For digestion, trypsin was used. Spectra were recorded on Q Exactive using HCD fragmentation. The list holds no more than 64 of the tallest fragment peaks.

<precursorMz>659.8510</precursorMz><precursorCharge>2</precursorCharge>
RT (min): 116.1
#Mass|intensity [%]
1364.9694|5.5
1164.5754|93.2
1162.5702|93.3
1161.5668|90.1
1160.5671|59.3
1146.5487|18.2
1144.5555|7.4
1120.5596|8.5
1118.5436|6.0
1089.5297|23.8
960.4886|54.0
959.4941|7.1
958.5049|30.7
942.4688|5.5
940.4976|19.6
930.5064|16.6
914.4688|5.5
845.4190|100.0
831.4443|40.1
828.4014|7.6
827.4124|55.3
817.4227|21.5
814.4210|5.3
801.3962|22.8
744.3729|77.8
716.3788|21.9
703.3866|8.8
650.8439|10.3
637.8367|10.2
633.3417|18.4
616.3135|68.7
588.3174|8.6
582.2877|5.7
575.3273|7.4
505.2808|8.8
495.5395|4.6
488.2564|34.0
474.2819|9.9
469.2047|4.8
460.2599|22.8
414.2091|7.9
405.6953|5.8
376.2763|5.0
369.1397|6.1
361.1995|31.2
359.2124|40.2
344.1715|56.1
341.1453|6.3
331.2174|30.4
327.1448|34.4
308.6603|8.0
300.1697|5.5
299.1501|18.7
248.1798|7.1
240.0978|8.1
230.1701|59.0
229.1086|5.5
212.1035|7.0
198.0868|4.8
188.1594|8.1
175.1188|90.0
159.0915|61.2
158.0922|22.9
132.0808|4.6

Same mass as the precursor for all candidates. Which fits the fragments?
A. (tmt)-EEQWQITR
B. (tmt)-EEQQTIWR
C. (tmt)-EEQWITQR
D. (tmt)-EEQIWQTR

(tmt)-EEQQTIWR (B).

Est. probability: 0.99
Peaks accounted for:
b(5): 845.4190
y(1): 175.1188
b(4): 744.3729
b(3): 616.3135
W immonium: 159.0915
intact tag: 230.1701
y(2)-NH3: 344.1715
b(5)-H2O: 827.4124
y(7): 960.4886
b(1): 359.2124
y(6): 831.4443
b(2): 488.2564
y(2): 361.1995
b(6): 958.5049
a(1): 331.2174
y(1)-NH3: 158.0922
a(2): 460.2599
a(4): 716.3788
a(5): 817.4227
b(6)-H2O: 940.4976
a(6): 930.5064
precursor-H2O(2+): 650.8439
y(3): 474.2819
y(5): 703.3866
a(3): 588.3174
b(5)-NH3: 828.4014
y(4): 575.3273
internal IW: 300.1697
y(7)-H2O: 942.4688
y(6)-NH3: 814.4210